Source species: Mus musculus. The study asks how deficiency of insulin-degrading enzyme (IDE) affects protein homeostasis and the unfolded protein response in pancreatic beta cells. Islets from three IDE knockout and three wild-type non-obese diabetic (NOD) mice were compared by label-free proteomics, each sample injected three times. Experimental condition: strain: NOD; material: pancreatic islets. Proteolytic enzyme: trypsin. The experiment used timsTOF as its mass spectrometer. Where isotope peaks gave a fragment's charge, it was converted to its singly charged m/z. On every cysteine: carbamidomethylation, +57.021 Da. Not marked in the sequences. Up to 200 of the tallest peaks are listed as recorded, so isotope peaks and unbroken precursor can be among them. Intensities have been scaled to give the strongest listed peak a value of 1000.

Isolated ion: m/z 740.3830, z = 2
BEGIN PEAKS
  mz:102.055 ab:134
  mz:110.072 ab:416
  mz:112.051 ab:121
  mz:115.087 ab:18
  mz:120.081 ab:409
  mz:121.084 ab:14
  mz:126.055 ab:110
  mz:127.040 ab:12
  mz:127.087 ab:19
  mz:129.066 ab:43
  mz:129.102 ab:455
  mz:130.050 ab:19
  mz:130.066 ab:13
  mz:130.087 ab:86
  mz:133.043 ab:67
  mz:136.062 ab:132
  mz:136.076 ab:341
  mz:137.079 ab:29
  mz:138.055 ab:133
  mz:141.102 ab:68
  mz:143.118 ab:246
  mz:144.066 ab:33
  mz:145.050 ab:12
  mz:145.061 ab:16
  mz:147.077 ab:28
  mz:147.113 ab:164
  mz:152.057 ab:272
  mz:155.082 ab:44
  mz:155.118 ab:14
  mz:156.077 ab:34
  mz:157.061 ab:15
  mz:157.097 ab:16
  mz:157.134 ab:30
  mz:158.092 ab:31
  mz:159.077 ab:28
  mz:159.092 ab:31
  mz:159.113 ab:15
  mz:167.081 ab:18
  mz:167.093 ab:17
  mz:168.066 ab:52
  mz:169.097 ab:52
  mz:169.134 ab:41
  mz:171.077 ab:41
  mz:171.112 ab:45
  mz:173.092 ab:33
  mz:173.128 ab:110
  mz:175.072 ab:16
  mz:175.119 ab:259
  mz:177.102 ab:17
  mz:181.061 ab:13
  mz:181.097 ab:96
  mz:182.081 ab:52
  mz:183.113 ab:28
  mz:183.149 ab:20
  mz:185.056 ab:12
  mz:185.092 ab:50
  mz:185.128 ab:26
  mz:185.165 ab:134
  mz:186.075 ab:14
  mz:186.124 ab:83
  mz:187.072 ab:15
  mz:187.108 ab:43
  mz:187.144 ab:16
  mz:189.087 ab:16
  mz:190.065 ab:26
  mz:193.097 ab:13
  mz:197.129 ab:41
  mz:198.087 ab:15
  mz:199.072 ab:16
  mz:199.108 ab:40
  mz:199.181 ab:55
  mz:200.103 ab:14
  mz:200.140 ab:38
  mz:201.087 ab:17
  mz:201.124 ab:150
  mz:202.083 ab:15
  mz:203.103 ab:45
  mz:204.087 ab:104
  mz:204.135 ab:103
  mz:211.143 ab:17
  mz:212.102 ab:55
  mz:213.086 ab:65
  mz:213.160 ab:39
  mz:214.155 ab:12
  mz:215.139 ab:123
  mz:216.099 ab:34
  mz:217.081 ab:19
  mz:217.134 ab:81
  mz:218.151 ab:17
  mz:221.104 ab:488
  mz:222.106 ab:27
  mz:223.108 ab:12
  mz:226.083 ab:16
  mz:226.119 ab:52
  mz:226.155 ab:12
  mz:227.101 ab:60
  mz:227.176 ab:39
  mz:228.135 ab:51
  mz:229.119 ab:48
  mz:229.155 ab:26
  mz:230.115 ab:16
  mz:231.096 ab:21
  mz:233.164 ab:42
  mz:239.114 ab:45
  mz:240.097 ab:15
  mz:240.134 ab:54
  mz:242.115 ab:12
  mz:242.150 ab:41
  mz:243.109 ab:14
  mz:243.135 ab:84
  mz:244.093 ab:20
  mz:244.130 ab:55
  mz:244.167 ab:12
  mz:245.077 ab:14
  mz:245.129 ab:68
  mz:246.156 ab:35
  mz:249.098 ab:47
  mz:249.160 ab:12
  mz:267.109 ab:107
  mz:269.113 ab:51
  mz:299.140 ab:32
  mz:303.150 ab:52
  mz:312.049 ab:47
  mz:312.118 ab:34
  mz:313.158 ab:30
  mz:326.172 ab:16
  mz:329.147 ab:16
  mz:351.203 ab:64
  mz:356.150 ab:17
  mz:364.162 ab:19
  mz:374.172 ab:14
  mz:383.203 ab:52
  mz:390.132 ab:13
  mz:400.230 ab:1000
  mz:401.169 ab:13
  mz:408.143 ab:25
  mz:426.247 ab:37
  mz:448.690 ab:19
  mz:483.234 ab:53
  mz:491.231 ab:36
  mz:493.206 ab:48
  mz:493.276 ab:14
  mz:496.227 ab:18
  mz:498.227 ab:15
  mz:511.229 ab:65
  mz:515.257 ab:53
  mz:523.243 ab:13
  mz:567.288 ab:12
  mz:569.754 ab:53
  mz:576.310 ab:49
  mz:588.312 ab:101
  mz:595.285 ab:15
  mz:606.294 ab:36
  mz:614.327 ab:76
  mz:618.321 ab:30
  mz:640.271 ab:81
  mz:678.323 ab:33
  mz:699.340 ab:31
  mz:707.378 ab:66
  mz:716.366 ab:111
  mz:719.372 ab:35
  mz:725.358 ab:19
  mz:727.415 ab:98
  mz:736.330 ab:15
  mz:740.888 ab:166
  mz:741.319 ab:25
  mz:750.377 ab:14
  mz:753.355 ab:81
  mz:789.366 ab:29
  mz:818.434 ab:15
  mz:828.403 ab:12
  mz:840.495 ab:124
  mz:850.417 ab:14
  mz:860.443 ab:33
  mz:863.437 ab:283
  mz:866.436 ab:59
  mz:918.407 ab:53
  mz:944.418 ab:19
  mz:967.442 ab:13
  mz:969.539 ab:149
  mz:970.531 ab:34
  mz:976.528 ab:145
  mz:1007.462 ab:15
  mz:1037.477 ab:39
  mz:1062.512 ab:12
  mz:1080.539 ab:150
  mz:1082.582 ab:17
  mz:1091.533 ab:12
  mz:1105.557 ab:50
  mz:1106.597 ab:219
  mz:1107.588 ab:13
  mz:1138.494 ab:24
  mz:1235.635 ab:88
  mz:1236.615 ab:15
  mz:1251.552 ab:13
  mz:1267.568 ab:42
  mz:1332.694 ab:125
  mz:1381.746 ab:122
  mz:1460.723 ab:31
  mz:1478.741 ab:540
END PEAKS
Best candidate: FPEHELIVDPQR, 99%
Chemical formula: C67H102N18O20
Mass error: -0.2 ppm
Bonds covered: 10 of 11
Protein: Hypoxia up-regulated protein 1 (Hyou1, Q9JKR6)
Location: 120-131
Residues whose order the peaks leave open: P10-Q11
Marked peaks: 175.119 is y(1)+, 400.230 is y(3)+, 515.257 is y(4)+, 614.327 is y(5)+, 727.415 is y(6)+, 840.495 is y(7)+, 969.539 is y(8)+, 1106.597 is y(9)+, 1235.635 is y(10)+, 618.321 is y(10)++, 1332.694 is y(11)+, 245.129 is b(2)+, 374.172 is b(3)+, 511.229 is b(4)+, 640.271 is b(5)+, 753.355 is b(6)+, 866.436 is b(7)+, 1080.539 is b(9)+, 158.092 is y(1)-NH3+, 383.203 is y(3)-NH3+, 498.227 is y(4)-NH3+, 217.134 is a(2)+, 483.234 is a(4)+, 725.358 is a(6)+, 364.162 is internal-PEH, 493.206 is internal-PEHE, 493.276 is internal-HELI, 719.372 is internal-PEHELI, 102.055 is immonium E, 110.072 is immonium H, 120.081 is immonium F, 121.084 is immonium F isotope